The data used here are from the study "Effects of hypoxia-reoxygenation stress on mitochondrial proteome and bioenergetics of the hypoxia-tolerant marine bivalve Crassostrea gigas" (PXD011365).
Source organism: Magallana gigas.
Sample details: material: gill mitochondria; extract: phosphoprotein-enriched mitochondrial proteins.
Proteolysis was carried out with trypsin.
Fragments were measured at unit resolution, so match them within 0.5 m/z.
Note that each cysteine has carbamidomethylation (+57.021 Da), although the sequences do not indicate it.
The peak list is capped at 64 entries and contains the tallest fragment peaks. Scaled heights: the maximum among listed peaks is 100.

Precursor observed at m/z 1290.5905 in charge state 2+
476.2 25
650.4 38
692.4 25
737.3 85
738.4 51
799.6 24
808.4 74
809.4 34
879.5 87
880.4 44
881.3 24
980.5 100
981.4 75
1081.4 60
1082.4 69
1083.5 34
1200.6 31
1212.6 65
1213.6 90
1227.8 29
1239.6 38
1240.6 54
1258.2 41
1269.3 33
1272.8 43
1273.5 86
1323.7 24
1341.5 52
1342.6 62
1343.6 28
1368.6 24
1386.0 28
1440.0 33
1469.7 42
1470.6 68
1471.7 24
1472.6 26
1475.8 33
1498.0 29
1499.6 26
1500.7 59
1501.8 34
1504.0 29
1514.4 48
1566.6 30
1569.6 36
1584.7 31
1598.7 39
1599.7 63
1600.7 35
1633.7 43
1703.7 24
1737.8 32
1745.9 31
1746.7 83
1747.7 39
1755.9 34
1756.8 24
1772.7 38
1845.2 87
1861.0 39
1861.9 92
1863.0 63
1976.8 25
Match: unidentified